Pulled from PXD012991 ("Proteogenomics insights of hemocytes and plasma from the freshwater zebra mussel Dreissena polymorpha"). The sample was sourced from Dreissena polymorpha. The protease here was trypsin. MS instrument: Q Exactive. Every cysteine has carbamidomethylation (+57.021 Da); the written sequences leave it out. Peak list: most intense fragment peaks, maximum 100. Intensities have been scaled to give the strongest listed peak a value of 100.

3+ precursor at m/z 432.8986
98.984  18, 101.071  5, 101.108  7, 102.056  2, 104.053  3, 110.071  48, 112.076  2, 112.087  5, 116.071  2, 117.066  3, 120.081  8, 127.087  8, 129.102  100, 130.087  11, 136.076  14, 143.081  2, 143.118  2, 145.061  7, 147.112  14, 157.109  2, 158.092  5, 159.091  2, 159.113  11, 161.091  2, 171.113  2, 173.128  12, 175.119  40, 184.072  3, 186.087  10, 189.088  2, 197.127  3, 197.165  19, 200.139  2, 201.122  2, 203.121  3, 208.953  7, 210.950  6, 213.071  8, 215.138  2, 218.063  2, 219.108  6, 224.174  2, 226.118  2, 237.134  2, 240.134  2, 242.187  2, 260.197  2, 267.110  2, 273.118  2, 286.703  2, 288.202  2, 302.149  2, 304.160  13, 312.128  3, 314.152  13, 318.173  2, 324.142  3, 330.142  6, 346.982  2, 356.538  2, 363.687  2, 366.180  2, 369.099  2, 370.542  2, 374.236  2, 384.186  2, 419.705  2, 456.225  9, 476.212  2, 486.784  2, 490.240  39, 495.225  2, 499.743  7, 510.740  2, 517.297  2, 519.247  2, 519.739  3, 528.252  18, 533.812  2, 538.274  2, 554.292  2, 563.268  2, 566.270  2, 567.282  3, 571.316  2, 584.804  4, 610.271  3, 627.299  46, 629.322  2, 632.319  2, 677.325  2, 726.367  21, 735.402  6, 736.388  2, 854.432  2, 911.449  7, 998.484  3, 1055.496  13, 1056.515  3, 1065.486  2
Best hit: KIGSGQVHWER, 99%
Modifications: none
Molecular formula: C57H89N19O16
Bonds covered: 10 of 10
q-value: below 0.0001
Observed mass: 1295.674 Da
Residues whose order the peaks leave open: none
Peaks accounted for: imm(Q) (101.07), a1 (101.11), imm(E) (102.06), imm(H) (110.07), imm(R-NH3) (112.09), GS-CO internal (117.07), IG-CO internal (143.12), GS internal (145.06), y1-H2O (157.11), y1-NH3 (158.09), imm(W) (159.09), IG internal (171.11), y1 (175.12), GQ internal (186.09), b2-H2O (224.17), VH internal (237.13), b2 (242.19), SGQ internal (273.12), y2 (304.16), y4++ (314.15), GSGQ internal (330.14), y5++ (363.69), y7++ (456.23), y3 (490.24), y8++ (499.74), y9-H2O++ (519.25), y9-NH3++ (519.74), y9++ (528.25), b6-NH3 (554.29), b6 (571.32), y10++ (584.80), y4-NH3 (610.27), y4 (627.30), y5 (726.37), y6 (854.43), y7 (911.45), y8 (998.48), y9 (1055.50)